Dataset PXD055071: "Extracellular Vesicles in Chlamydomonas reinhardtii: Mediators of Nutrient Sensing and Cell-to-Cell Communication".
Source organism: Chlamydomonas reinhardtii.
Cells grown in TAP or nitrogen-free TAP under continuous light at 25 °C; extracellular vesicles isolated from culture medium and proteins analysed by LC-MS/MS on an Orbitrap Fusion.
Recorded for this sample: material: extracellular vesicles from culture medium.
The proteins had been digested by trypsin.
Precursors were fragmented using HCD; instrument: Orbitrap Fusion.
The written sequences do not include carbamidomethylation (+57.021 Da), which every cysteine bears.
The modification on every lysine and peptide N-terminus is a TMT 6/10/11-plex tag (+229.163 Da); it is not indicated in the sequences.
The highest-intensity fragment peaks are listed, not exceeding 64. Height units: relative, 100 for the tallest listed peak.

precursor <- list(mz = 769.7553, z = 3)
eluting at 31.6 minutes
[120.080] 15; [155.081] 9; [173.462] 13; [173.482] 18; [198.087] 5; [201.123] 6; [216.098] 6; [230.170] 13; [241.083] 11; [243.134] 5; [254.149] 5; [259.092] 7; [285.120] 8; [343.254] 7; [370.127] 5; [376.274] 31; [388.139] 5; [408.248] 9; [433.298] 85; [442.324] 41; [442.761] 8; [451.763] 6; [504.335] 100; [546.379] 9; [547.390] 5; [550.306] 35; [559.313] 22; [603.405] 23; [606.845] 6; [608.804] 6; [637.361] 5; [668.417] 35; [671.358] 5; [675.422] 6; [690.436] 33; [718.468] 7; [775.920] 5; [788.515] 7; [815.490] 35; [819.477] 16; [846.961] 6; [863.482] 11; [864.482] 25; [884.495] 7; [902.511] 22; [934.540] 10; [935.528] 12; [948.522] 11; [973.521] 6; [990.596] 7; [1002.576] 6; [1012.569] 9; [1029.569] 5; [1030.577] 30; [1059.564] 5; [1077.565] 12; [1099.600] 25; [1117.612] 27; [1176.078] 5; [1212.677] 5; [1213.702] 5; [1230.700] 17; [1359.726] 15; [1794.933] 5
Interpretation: LVPEFSQSLEEESVAGK (0.99)
Modifications: only the fixed ones | Elemental formula: C97[13C]8H169N21[15N]2O34 | Calculated monoisotopic mass: 2306.2411 Da | Matched intensity: 69% | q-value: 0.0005 | Species: Chlamydomonas reinhardtii | Stretches of unproven order: P3-E4
Peaks accounted for:
| m/z | ion |
|---|---|
| 376.27 | y1 |
| 433.30 | y2 |
| 504.34 | y3 |
| 603.41 | y4 |
| 690.44 | y5 |
| 819.48 | y6 |
| 948.52 | y7 |
| 1077.57 | y8 |
| 343.25 | b1 |
| 442.32 | b2 |
| 668.42 | b4 |
| 815.49 | b5 |
| 902.51 | b6 |
| 1030.58 | b7 |
| 1117.61 | b8 |
| 1230.70 | b9 |
| 1359.73 | b10 |
| 1059.56 | y8-H2O |
| 1012.57 | b7-H2O |
| 1099.60 | b8-H2O |
| 1212.68 | b9-H2O |
| 198.09 | internal SQ-H2O |
| 201.12 | internal SL |
| 216.10 | internal SQ |
| 241.08 | internal EE-H2O |
| 243.13 | internal LE |
| 259.09 | internal EE |
| 370.13 | internal EEE-H2O |
| 388.14 | internal EEE |
| 120.08 | immonium F |
| 230.17 | tag ion |